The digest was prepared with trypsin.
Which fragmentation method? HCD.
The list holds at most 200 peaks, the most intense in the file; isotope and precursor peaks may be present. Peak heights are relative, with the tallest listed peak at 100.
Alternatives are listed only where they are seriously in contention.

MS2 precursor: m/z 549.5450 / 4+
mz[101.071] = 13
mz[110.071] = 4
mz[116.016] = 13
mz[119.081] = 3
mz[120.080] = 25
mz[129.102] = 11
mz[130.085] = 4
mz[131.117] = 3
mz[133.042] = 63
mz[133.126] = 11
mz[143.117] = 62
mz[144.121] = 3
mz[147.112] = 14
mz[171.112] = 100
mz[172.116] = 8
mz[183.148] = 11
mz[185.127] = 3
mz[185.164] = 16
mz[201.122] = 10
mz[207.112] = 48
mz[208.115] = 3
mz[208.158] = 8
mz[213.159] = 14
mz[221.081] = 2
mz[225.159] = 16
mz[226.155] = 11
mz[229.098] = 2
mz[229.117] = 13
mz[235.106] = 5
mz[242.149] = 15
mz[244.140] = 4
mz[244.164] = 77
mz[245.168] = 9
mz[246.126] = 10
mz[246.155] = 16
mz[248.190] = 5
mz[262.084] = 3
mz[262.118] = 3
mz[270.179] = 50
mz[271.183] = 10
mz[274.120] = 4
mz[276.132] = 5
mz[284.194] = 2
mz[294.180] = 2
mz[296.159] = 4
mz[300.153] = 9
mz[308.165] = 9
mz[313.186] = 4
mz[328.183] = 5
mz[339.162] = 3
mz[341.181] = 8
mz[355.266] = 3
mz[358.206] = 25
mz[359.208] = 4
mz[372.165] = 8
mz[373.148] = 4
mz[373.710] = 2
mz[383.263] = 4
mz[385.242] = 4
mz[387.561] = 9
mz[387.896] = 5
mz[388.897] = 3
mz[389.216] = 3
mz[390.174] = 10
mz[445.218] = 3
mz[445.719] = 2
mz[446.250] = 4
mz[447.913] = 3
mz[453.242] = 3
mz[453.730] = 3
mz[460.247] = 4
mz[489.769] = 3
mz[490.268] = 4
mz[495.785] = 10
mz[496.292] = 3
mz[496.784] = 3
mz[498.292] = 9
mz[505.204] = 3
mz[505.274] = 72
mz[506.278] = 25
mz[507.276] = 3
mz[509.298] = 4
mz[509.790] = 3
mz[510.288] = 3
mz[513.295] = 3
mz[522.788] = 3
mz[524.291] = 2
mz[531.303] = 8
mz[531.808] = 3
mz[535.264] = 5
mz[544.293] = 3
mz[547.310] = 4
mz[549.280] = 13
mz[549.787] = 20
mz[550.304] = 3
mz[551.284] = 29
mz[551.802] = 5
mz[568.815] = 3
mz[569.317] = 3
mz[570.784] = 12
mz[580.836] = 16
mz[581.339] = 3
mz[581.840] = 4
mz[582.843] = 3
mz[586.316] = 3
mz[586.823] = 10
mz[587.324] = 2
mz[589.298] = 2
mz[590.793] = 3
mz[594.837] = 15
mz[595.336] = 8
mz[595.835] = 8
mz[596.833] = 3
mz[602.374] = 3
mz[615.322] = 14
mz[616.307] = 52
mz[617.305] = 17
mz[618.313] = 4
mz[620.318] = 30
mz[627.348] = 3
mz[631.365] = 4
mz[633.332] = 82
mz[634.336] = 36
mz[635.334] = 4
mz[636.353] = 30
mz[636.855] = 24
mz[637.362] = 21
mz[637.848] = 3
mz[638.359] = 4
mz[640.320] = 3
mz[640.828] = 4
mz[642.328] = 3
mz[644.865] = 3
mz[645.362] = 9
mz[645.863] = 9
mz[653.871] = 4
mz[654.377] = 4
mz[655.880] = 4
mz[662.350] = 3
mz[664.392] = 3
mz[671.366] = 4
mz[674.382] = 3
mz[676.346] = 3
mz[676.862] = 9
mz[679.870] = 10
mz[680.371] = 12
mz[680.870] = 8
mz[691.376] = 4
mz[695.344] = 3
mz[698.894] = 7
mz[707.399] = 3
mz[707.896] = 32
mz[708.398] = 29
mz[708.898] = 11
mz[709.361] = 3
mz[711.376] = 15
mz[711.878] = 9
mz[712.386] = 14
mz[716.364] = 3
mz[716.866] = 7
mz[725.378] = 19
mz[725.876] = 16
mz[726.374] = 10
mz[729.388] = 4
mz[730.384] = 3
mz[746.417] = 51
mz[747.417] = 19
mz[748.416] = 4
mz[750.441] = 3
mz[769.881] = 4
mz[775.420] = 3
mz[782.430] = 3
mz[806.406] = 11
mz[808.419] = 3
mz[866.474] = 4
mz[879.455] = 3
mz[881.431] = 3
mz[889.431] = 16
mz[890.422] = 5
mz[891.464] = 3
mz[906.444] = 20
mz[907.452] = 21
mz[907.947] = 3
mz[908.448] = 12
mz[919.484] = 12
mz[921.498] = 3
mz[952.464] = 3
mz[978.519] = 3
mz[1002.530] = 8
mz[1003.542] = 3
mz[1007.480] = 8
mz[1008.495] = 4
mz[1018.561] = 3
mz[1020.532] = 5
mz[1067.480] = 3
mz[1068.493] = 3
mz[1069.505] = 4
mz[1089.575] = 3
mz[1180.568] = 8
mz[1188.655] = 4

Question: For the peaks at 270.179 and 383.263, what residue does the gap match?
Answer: That is a gap of 113.084, so it matches leucine or isoleucine (L/I) (residue mass 113.084).

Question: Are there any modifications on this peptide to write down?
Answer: Yes, modified as follows: carbamidomethylation on C14.

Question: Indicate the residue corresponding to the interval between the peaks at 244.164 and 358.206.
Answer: Taking the difference yields 114.042, in agreement with asparagine (N), residue mass 114.043.

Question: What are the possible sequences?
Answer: VAVLDGKHTGPITC(+57.02)LQFNPK (almost certain)

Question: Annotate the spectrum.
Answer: 101.071 Q immonium | 110.071 H immonium | 120.080 F immonium | 129.102 y1-H2O | 130.085 y1-NH3 | 133.042 C(cam) immonium | 143.117 a2 | 144.121 a2 13C | 147.112 y1 | 171.112 b2 | 172.116 b2 13C | 185.164 int. VL-CO | 201.122 int. LD-CO | 213.159 int. VL | 226.155 y2-H2O | 229.117 int. LD | 242.149 int. LQ | 244.164 y2 | 245.168 y2 13C | 246.126 int. C(+57.02)L-CO | 262.084 int. TC(+57.02) | 262.118 int. FN | 270.179 b3 | 271.183 b3 13C | 274.120 int. C(+57.02)L | 276.132 int. QF | 284.194 int. AVL | 328.183 int. VLD | 341.181 y3-NH3 | 355.266 a4 | 358.206 y3 | 359.208 y3 13C | 373.710 y6^2 | 383.263 b4 | 389.216 int. LQF | 390.174 int. QFN | 453.730 y7^2 | 489.769 b10^2 | 490.268 b10^2 13C | 498.292 b5 | 505.274 y4 | 506.278 y4 13C | 507.276 y4 13C2 | 594.837 b12^2 | 595.336 b12^2 13C | 595.835 b12^2 13C2 | 616.307 y5-NH3 | 617.305 y5-NH3 13C | 618.313 y5-NH3 13C2 | 633.332 y5 | 634.336 y5 13C | 635.334 y5 13C2 | 636.353 b13-H2O^2 | 636.855 b13-H2O^2 13C | 637.362 b13-H2O^2 13C2 | 645.362 b13^2 | 645.863 b13^2 13C | 716.364 b14-H2O^2 | 716.866 b14-NH3^2 | 725.378 b14^2 | 725.876 b14^2 13C | 726.374 b14^2 13C2 | 729.388 y6-NH3 | 746.417 y6 | 747.417 y6 13C | 748.416 y6 13C2 | 906.444 y7 | 907.452 y7 13C | 908.448 y7 13C2 | 919.484 b17^2

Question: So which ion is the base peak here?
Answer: The annotation at m/z 171.112 is b2, which stands for the first 2 residues (VA), charge 1+.